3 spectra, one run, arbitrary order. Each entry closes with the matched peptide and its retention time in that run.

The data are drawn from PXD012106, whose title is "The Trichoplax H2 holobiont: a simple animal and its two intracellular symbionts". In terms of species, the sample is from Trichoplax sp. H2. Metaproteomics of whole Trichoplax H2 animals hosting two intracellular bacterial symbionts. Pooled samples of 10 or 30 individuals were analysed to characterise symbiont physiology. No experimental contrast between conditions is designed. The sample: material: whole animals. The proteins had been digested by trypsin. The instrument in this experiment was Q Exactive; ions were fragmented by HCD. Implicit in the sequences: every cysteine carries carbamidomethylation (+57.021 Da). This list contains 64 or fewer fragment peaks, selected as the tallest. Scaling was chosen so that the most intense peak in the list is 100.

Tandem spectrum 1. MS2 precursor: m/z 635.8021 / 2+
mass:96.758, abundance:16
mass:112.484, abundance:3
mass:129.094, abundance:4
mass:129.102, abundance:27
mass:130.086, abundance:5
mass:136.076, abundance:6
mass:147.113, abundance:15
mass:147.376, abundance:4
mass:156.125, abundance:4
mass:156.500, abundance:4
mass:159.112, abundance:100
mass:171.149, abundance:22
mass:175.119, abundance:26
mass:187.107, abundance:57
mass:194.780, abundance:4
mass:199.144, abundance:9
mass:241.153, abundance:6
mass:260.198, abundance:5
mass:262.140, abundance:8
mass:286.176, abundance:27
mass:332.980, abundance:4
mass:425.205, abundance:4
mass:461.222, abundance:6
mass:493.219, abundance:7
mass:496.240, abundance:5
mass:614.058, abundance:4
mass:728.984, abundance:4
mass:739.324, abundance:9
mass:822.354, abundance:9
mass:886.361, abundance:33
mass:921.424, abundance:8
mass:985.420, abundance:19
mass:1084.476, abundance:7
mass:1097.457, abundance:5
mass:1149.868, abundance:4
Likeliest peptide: SVVVM(ox)NEAYDK
Posterior probability: 0.99
Assigned peaks: 129.102 is y1-H2O; 130.086 is y1-NH3; 136.076 is Imm-Y; 147.113 is y1; 159.112 is a2; 171.149 is VV-CO internal; 187.107 is b2; 199.144 is VV internal; 262.140 is y2; 286.176 is b3; 425.205 is y3; 461.222 is y8-CH4SO++; 493.219 is y8++; 496.240 is y4; 739.324 is y6; 886.361 is y7; 921.424 is y8-CH4SO; 985.420 is y8
Recorded at 76.9 min

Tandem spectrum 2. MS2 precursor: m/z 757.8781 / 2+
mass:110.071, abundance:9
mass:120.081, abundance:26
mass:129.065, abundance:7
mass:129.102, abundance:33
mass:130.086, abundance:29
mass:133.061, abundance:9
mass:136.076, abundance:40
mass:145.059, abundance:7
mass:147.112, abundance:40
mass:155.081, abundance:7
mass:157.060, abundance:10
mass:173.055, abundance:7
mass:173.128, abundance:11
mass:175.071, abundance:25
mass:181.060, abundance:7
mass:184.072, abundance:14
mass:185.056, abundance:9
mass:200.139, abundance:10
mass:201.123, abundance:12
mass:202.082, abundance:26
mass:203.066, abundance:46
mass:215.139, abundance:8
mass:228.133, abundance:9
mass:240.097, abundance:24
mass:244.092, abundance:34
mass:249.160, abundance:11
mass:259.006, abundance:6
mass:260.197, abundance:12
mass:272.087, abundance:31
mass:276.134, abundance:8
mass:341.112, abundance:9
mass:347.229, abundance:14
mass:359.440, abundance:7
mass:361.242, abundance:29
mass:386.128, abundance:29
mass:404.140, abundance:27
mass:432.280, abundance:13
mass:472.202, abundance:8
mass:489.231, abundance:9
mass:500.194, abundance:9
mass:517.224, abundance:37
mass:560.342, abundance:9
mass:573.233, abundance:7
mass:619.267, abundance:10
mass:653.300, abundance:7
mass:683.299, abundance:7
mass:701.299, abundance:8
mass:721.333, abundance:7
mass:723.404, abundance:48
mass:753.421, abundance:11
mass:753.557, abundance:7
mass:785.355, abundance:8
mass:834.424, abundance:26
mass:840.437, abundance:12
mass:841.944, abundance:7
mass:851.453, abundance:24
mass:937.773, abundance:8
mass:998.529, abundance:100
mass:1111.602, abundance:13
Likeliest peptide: DSSNIFQYQATIK
Posterior probability: 0.99
Assigned peaks: 120.081 is Imm-F; 129.102 is y1-H2O; 130.086 is y1-NH3; 136.076 is Imm-Y; 147.112 is y1; 175.071 is a2; 184.072 is SN-H2O internal; 185.056 is b2-H2O; 200.139 is NI-CO internal; 202.082 is SN internal; 203.066 is b2; 215.139 is TI internal; 228.133 is NI internal; 260.197 is y2; 272.087 is b3-H2O; 276.134 is FQ internal; 361.242 is y3; 386.128 is b4-H2O; 404.140 is b4; 432.280 is y4; 489.231 is a5; 500.194 is b5-NH3; 517.224 is b5; 560.342 is y5; 723.404 is y6; 834.424 is y7-NH3; 851.453 is y7; 998.529 is y8; 1111.602 is y9
Recorded at 215.8 min

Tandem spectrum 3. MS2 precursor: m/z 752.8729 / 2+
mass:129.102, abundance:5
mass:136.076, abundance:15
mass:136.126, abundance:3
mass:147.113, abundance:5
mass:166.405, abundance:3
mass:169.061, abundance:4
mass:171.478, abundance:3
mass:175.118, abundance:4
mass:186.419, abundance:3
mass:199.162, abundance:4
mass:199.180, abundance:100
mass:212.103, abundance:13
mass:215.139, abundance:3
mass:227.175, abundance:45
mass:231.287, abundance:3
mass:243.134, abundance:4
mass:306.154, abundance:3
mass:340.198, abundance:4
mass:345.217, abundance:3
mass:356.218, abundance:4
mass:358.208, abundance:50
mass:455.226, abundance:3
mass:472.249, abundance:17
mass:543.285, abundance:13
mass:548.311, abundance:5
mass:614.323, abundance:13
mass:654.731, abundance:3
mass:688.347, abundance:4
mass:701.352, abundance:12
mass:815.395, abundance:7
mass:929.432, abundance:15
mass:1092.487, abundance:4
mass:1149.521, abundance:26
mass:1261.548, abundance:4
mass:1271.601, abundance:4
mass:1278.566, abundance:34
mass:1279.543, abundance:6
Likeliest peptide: LIEGYNNSAANPNK
Posterior probability: 0.99
Assigned peaks: 129.102 is y1-H2O; 136.076 is Imm-Y; 147.113 is y1; 199.180 is a2; 212.103 is NP internal; 215.139 is IE-CO internal; 227.175 is b2; 243.134 is IE internal; 340.198 is y3-H2O; 356.218 is b3; 358.208 is y3; 455.226 is y4-NH3; 472.249 is y4; 543.285 is y5; 614.323 is y6; 701.352 is y7; 815.395 is y8; 929.432 is y9; 1092.487 is y10; 1149.521 is y11; 1261.548 is y12-NH3; 1278.566 is y12
Recorded at 83.9 min